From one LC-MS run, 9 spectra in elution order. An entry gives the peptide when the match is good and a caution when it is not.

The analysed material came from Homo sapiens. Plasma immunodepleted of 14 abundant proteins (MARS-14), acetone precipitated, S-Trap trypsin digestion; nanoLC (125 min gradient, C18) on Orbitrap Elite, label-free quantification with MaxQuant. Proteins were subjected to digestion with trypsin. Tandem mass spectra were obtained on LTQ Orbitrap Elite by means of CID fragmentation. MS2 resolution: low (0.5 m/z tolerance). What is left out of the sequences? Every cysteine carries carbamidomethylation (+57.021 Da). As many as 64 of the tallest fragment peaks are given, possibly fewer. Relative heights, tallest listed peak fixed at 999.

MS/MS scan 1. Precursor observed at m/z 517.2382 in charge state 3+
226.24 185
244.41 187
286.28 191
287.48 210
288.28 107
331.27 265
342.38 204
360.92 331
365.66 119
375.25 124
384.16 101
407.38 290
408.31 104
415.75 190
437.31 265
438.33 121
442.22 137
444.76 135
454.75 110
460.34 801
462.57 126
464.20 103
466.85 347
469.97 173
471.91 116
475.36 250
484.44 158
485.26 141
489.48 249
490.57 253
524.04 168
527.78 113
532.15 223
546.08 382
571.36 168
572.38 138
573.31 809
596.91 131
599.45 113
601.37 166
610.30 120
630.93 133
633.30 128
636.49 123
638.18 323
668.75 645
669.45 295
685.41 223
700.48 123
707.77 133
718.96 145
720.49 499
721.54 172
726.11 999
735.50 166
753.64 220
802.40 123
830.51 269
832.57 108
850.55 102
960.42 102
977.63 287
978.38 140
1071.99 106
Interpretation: VNKDDEEFIESN(-nh3)K (moderate)
Precursor neutral mass: 1548.693 Da
Fragment ions:
| m/z | ion |
|---|---|
| 331.27 | y3 |
| 460.34 | y4 |
| 573.31 | y5 |
| 720.49 | y6 |
| 360.92 | y6^2 |
| 668.75 | y11^2 |
| 726.11 | y12^2 |
| 342.38 | b3 |
| 830.51 | b7 |
| 415.75 | b7^2 |
| 977.63 | b8 |
| 489.48 | b8^2 |
| 546.08 | b9^2 |
| 610.30 | b10^2 |
| 226.24 | y2-H2O |
| 721.54 | y6 isotope |

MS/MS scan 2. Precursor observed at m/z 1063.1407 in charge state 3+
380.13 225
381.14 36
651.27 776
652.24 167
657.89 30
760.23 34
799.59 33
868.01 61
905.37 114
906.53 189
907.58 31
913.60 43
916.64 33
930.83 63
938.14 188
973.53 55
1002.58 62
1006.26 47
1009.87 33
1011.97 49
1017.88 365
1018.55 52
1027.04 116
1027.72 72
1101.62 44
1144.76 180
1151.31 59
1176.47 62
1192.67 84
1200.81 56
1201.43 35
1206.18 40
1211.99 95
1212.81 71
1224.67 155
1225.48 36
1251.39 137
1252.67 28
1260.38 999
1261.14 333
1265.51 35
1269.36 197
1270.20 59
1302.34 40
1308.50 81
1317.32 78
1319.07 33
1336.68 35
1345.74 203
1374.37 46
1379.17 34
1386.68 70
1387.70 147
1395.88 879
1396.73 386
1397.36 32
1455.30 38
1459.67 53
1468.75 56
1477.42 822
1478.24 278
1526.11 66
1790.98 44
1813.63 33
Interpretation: HPYTGPSCSQVVPVCRPNPCQN(deam)GATCSR (high)
From protein: Factor VII-activating protease (HABP2, Q14520)
Organism: Homo sapiens
Precursor neutral mass: 3186.400 Da
Fragment ions:
| m/z | ion |
|---|---|
| 651.27 | y6 |
| 1151.31 | y10 |
| 1265.51 | y11 |
| 938.14 | y16^2 |
| 1144.76 | y20^2 |
| 1224.67 | y21^2 |
| 1395.88 | y25^2 |
| 1477.42 | y26^2 |
| 1017.88 | y27^3 |
| 913.60 | b16^2 |
| 1211.99 | b21^2 |
| 1269.36 | b22^2 |
| 1386.68 | y25-H2O^2 |
| 380.13 | b3-H2O |
| 1260.38 | b22-H2O^2 |
| 381.14 | b3-H2O isotope |
| 652.24 | y6 isotope |

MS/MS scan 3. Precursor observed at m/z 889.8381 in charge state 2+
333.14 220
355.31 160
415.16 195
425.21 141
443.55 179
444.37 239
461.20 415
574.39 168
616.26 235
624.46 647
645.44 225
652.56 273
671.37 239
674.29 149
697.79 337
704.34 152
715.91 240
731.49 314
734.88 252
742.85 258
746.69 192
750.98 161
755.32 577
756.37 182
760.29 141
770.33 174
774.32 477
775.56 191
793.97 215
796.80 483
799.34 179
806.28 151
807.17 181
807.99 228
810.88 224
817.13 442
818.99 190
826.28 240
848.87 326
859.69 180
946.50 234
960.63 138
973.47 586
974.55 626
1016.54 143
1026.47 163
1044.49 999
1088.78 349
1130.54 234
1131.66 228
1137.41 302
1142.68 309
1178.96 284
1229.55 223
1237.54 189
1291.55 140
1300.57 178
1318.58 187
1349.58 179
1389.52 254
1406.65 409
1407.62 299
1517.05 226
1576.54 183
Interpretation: ADGES(fo)CSASMMYQEGK (high)
From protein: Antithrombin-III (SERPINC1, P01008)
Organism: Homo sapiens
Precursor neutral mass: 1777.662 Da
Fragment ions:
| m/z | ion |
|---|---|
| 333.14 | y3 |
| 461.20 | y4 |
| 624.46 | y5 |
| 755.32 | y6 |
| 973.47 | y8 |
| 1044.49 | y9 |
| 1291.55 | y11 |
| 1406.65 | y12 |
| 796.80 | y14^2 |
| 806.28 | b8 |
| 1318.58 | b12 |
| 1026.47 | y9-H2O |
| 1389.52 | y12-NH3 |
| 355.31 | b4-H2O |
| 1137.41 | b11-H2O |
| 1300.57 | b12-H2O |
| 756.37 | y6 isotope |
| 1407.62 | y12 isotope |

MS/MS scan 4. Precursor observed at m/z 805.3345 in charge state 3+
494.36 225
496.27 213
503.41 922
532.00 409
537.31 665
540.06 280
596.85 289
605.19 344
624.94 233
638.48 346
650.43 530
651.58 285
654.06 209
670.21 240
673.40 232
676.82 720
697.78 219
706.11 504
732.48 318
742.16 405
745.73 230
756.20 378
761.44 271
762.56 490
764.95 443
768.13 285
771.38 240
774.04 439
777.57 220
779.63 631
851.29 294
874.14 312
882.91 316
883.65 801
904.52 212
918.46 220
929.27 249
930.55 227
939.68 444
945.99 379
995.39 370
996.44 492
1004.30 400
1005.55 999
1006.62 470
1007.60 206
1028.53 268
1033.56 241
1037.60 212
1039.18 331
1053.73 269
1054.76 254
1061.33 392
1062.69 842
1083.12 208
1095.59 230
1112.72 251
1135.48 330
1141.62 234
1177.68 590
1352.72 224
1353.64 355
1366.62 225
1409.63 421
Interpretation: (fo)-ATFGCHDGYSLDGPEEIECTK (moderate); alternatively AT(fo)FGCHDGYSLDGPEEIECTK (very low)
Too few site-determining ions to place the modification firmly.
From protein: Beta-2-glycoprotein 1 (APOH, P02749)
Organism: Homo sapiens
Precursor neutral mass: 2412.982 Da
Fragment ions (first sequence):
| m/z | ion |
|---|---|
| 537.31 | y4 |
| 650.43 | y5 |
| 779.63 | y6 |
| 1005.55 | y8 |
| 1062.69 | y9 |
| 532.00 | y9^2 |
| 1177.68 | y10 |
| 1037.60 | b9 |
| 1352.72 | b12 |
| 676.82 | b12^2 |
| 1409.63 | b13 |
| 882.91 | b16^2 |
| 939.68 | b17^2 |
| 1004.30 | b18^2 |
| 761.44 | y6-H2O |
| 930.55 | b17-H2O^2 |
| 651.58 | y5 isotope |
| 1006.62 | y8 isotope |

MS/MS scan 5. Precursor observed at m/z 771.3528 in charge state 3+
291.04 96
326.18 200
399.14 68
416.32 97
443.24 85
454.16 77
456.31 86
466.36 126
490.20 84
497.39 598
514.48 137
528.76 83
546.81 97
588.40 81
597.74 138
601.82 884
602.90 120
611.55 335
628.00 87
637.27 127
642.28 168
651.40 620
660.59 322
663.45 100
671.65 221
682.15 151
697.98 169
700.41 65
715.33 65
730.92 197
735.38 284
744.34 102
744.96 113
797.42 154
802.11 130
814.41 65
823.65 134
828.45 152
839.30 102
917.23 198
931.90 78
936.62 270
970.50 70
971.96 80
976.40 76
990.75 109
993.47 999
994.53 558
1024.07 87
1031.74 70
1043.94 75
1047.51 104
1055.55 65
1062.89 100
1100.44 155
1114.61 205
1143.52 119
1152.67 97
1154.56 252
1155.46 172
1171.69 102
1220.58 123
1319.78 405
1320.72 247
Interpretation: DSFHLDEQFTVPVEM(diox)MQAR (very low); alternatively DSFHLDEQFTVPVEMM(diox)QAR (very low)
Too few site-determining ions to place the modification firmly.
Precursor neutral mass: 2311.037 Da
Fragment ions (first sequence):
| m/z | ion |
|---|---|
| 797.42 | y6 |
| 399.14 | y6^2 |
| 993.47 | y8 |
| 497.39 | y8^2 |
| 546.81 | y9^2 |
| 597.74 | y10^2 |
| 1055.55 | y17^2 |
| 715.33 | b6 |
| 1220.58 | b10 |
| 1319.78 | b11 |
| 660.59 | b11^2 |
| 976.40 | y8-NH3 |
| 601.82 | b10-H2O^2 |
| 651.40 | b11-H2O^2 or y5-NH3 |
| 994.53 | y8 isotope |
| 1320.72 | b11 isotope |

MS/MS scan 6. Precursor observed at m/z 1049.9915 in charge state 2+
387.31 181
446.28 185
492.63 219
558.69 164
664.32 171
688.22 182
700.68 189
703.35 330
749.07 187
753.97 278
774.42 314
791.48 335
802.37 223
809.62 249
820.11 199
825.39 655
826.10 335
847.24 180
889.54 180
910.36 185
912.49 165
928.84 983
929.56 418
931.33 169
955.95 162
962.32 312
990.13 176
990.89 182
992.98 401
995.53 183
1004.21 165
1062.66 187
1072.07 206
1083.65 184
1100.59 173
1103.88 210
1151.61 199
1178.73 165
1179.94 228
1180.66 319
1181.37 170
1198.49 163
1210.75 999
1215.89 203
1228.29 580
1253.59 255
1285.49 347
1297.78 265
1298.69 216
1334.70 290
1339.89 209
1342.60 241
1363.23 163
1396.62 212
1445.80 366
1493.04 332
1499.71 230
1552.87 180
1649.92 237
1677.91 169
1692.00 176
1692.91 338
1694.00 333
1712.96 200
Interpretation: unknown
Precursor neutral mass: 2097.968 Da

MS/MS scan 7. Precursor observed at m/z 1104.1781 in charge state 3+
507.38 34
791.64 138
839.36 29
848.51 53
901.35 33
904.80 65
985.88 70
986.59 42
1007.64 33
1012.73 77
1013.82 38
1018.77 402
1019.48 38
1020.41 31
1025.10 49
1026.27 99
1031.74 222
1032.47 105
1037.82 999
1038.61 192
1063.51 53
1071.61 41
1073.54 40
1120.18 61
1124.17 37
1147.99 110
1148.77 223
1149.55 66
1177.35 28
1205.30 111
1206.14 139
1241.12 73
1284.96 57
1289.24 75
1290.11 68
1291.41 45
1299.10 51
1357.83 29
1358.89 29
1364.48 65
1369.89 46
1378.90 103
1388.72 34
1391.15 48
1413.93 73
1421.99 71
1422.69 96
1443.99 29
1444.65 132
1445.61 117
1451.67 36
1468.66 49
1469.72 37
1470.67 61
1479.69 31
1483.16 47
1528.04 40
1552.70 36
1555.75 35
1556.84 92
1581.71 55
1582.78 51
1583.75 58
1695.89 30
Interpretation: SLGPNS(fo)CSANGPGLYLIHGPNLYCYSDVEK (very low); alternatively (fo)-SLGPNSCSANGPGLYLIHGPNLYCYSDVEK (very low); alternatively SLGPNSCS(fo)ANGPGLYLIHGPNLYCYSDVEK (very low); alternatively S(fo)LGPNSCSANGPGLYLIHGPNLYCYSDVEK (very low)
Too few site-determining ions to place the modification firmly.
From protein: Hemopexin (HPX, P02790)
Organism: Homo sapiens
Precursor neutral mass: 3309.512 Da
Fragment ions (first sequence):
| m/z | ion |
|---|---|
| 1063.51 | y8 |
| 1444.65 | y12 |
| 1581.71 | y13 |
| 791.64 | y13^2 |
| 985.88 | y16^2 |
| 1147.99 | y20^2 |
| 1205.30 | y21^2 |
| 1018.77 | y27^3 |
| 1555.75 | y28^2 |
| 1037.82 | y28^3 |
| 1073.54 | b11 |
| 1206.14 | b23^2 |
| 1468.66 | b27^2 |
| 1031.74 | y28-H2O^3 |
| 1445.61 | y12 isotope |

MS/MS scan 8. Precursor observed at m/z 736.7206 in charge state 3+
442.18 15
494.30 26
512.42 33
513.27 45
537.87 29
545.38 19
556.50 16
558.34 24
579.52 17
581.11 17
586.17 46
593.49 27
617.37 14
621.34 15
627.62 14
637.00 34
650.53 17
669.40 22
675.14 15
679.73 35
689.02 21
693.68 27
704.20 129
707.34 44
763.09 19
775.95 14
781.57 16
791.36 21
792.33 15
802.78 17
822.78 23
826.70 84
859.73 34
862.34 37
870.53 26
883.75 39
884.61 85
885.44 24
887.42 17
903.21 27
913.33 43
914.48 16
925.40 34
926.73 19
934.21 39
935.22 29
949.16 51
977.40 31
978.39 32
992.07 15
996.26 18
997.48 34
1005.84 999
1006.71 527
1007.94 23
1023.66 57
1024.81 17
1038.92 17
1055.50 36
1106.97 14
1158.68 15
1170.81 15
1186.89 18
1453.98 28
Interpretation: VVGGEDAKPGQFPWQVVLN(-nh3)GK (moderate)
Precursor neutral mass: 2207.140 Da
Fragment ions:
| m/z | ion |
|---|---|
| 513.27 | y5 |
| 1023.66 | y9 |
| 512.42 | y9^2 |
| 826.70 | y15^2 |
| 1005.84 | y19^2 |
| 704.20 | y20^3 |
| 593.49 | b12^2 |
| 1024.81 | y9 isotope |

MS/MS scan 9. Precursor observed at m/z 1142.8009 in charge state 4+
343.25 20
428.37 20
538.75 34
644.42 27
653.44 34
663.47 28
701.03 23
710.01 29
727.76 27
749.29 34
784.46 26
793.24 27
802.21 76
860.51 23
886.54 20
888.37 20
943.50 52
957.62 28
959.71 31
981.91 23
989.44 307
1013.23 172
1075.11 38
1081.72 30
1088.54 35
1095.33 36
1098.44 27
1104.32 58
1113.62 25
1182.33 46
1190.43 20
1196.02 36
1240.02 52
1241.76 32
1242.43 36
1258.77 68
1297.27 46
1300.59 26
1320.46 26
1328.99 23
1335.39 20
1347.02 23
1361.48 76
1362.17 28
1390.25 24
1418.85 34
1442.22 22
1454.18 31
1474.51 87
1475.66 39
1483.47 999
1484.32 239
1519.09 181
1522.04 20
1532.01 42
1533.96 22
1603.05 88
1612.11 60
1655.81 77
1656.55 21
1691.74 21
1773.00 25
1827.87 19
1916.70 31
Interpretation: KTGQEALSQTTISWAPFQDTSEYIISCHPVGTDEEPLQFR with an M+1 precursor (low); alternatively KTGQEALSQTTISWAPFQDTSEYIISCHPVGTDEEPLQ(deam)FR (very low)
The extra dalton could be deamidation or an isotope peak.
Precursor neutral mass: 4567.174 Da (M+1 peak)
Fragment ions (first sequence):
| m/z | ion |
|---|---|
| 1240.02 | y21^2 |
| 1297.27 | y22^2 |
| 1361.48 | y23^2 |
| 1483.47 | y25^2 |
| 989.44 | y25^3 |
| 1519.09 | y26^2 |
| 1013.23 | y26^3 |
| 1612.11 | y27^2 |
| 1258.77 | b12 |
| 1532.01 | b14 |
| 802.21 | b15^2 |
| 1241.76 | b12-NH3 |
| 1474.51 | y25-H2O^2 or y39-H2O^3 |
| 1603.05 | b15 or y27-H2O^2 |